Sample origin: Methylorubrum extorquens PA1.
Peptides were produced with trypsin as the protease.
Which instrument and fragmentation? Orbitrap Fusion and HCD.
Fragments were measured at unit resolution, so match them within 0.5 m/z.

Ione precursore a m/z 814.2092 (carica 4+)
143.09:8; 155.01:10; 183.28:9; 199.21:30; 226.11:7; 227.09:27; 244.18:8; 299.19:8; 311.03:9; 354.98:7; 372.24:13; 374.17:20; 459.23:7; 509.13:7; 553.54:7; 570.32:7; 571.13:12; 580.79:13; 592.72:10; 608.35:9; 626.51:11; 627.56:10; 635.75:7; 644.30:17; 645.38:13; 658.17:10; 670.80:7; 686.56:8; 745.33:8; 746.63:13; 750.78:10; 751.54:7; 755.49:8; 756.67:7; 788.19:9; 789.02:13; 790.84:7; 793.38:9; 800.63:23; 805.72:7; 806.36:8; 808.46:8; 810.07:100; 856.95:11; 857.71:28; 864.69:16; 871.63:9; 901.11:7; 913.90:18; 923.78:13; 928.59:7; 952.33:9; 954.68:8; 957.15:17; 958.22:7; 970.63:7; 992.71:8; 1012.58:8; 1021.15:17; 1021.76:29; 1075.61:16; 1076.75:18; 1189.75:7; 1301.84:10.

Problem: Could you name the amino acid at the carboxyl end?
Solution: Lysine, K.

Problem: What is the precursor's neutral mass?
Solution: 3252.808 Da, found by subtracting 1.00728 from the m/z and multiplying the difference by 4.

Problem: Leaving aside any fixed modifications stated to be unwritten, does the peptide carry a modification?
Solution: No.

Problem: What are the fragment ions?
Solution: {"a2": 199.21, "b2": 227.09, "y3": 372.24, "b3": 374.17, "a4": 459.23, "b5-H2O": 570.32, "y6": 686.56, "y14(2+)": 800.63, "prec-H2O(4+)": 810.07, "y15(2+)": 856.95, "y16(2+)": 913.90, "y8": 928.59, "y17(2+)": 957.15, "b9": 970.63, "y18(2+)": 992.71, "y19(2+)": 1021.15, "y9": 1075.61, "y11": 1301.84}

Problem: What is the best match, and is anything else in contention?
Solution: IIFLTGPVEDQGASLIVAQLLFLEAENPKK (high)